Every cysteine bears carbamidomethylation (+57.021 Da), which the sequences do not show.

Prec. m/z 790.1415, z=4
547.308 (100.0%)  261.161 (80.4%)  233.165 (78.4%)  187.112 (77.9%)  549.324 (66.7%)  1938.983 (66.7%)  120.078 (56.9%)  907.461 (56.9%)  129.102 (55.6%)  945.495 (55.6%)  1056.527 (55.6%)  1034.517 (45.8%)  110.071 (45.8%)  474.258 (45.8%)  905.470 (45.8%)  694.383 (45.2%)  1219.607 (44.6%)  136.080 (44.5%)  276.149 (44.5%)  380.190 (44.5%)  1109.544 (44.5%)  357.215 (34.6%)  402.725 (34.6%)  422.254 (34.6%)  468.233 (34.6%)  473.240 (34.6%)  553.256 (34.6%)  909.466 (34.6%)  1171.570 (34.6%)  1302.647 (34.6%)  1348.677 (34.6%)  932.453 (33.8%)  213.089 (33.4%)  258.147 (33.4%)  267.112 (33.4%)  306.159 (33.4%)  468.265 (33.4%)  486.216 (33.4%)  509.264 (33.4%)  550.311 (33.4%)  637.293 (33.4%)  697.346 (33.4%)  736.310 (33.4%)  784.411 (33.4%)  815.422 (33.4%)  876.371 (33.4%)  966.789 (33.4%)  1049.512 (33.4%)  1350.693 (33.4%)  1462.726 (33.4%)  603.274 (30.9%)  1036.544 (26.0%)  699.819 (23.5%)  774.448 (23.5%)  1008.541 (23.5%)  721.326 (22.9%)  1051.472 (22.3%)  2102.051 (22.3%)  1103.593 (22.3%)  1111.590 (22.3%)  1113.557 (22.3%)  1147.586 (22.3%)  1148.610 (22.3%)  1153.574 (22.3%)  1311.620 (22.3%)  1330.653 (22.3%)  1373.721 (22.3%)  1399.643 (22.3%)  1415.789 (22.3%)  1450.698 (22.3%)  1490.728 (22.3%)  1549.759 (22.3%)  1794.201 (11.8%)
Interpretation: IFVGGLKDDIEDEHLQEYFSQFGTLEK, highly likely
Modifications: none | Chemical formula: C144H213N33O47 | Theoretical neutral mass: 3156.5292 Da | Precursor mass error: +2.4 ppm | Intensity explained: 33% | Bonds covered: 10 of 26 | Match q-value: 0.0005 | Residues whose order the peaks leave open: I1-F2, G4-D9, I10-D12, E13-Q16, S20-Q21, G23-K27
Fragment matches: {"110.07": "immonium H", "120.08": "immonium F", "129.10": "y1-H2O+", "233.17": "a2+", "258.15": "y2-H2O+", "261.16": "b2+", "357.22": "int LKD", "380.19": "int EHL", "547.31": "y5+", "694.38": "y6+", "905.47": "b16++", "909.47": "y8+", "945.50": "b9+", "1056.53": "y9+", "1219.61": "y10+", "1302.65": "b12+", "1330.65": "y11-H2O+", "1399.64": "y24++"}

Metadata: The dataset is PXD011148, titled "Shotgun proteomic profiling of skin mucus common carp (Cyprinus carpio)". Sample species: Cyprinus carpio. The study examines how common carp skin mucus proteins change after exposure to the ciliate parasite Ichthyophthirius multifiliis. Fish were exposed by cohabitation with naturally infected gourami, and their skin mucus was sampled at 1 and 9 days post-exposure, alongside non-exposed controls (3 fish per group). Experimental condition: material: skin mucus; treatment: Ichthyophthirius multifiliis exposure by cohabitation; time: 1 day post-exposure; group: exposed 1 day. Digestion protease: trypsin. Source instrument: TripleTOF 5600.